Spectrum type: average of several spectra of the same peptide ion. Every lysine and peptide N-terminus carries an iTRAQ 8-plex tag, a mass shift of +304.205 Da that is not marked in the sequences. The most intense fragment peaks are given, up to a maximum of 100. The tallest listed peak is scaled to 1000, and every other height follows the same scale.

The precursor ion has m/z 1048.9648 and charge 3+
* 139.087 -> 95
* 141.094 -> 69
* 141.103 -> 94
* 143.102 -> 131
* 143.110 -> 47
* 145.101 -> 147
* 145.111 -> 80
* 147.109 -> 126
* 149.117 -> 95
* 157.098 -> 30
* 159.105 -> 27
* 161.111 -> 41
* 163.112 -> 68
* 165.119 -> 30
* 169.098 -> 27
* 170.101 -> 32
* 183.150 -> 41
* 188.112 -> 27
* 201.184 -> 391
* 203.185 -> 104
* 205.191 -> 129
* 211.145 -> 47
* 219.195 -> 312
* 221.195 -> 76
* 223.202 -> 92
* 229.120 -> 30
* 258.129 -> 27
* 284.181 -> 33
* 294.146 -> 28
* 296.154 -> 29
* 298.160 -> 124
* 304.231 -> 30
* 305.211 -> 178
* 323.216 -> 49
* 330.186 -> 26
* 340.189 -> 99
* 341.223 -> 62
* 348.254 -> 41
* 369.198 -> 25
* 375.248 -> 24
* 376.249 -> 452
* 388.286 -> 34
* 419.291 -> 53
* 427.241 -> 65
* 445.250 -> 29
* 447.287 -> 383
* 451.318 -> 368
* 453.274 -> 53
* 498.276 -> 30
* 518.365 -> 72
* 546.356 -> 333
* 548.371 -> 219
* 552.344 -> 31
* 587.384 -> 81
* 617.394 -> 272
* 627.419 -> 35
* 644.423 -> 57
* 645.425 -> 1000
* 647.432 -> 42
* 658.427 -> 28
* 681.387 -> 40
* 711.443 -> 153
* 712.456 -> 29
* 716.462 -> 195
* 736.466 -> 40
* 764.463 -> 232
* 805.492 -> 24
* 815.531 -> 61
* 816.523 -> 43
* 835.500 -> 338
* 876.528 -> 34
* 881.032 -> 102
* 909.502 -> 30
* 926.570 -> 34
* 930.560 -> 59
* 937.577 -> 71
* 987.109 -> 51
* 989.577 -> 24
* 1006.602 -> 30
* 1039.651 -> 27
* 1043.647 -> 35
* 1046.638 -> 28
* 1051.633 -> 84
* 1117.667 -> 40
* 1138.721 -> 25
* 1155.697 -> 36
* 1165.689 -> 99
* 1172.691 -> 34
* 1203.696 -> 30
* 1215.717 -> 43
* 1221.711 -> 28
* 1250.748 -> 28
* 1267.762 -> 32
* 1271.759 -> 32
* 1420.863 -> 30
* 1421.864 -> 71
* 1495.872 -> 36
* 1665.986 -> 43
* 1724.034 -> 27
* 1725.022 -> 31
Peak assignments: 451.318 = y1 +K, 548.371 = y2 +P, 645.425 = y3 +P, 323.216 = y3²⁺, 716.462 = y4 +A, 815.531 = y5 +V, 930.560 = y6 +D, 1043.647 = y7 +I, 1172.691 = y8 +E, 1271.759 = y9 +V, 1724.034 = y13, 1155.697 = y16²⁺ +PGK, 376.249 = b1 +A, 447.287 = b2 +A, 546.356 = b3 +V, 617.394 = b4 +A, 764.463 = b5 +F, 835.500 = b6 +A, 989.577 = b8 +PG, 1421.864 = b9 +K, 711.443 = b9²⁺, 816.523 = b11²⁺ +PL, 881.032 = b12²⁺ +E, 937.577 = b13²⁺ +I, 987.109 = b14²⁺ +V, 1051.633 = b15²⁺ +E, 1165.689 = b17²⁺ +ID, 1250.748 = b19²⁺ +VA, 627.419 = y3-H2O, 1495.872 = y11-H2O, 348.254 = a1, 419.291 = a2, 518.365 = a3, 736.466 = a5, 141.103 = int(AP-CO), 169.098 = int(AP), 183.150 = int(PL-CO), 211.145 = int(PL), 229.120 = int(VE), 340.189 = int(PLE), 453.274 = int(PLEI), 552.344 = int(PLEIV), 587.384 = int(PGK), 658.427 = int(APGK), 681.387 = int(PLEIVE), 926.570 = int(PGKPLE), 305.211 = whole tag, 1725.022 = y13 isotope
Peptide matches:
* AAVAFAPGKPLEIVEIDVAPPK, 0.99
Modifications: only the fixed ones | Molecular formula: C126[13C]21H242N33[15N]3O38 | Share of listed intensity explained: 64% | Protein: S-(hydroxymethyl)glutathione dehydrogenase (frmA, P25437) | Position in protein: 5-26 | Protein's organism: Escherichia coli | Order not shown by the fragments: P7-G8, P10-L11

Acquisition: The sample under study is from Escherichia coli. Which fragmentation method? HCD.